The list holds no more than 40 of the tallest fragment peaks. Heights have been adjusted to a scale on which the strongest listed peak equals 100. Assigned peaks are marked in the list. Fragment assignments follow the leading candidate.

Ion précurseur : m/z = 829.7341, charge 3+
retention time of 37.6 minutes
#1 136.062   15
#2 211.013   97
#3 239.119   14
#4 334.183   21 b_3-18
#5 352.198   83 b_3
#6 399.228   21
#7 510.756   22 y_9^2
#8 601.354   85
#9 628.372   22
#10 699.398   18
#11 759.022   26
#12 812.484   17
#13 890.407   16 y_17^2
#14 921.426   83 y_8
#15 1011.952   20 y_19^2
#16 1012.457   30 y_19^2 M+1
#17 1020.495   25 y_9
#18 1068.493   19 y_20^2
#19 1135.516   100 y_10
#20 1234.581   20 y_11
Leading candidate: LTHIDQTGAANMVDVGSKDETER - 90%
Modifications: none
Formula: C101H167N31O40S
Share of listed intensity explained: 58%
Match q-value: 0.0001
Order taken from the database: L1-H3, D5-Q6, T7-M12, G16-R23

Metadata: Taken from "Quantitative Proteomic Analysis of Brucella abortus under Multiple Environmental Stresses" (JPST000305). Biological source: Brucella abortus. Conditions of this sample: strain: 104-M; material: cells. Cleaved with trypsin. Measured on Q Exactive.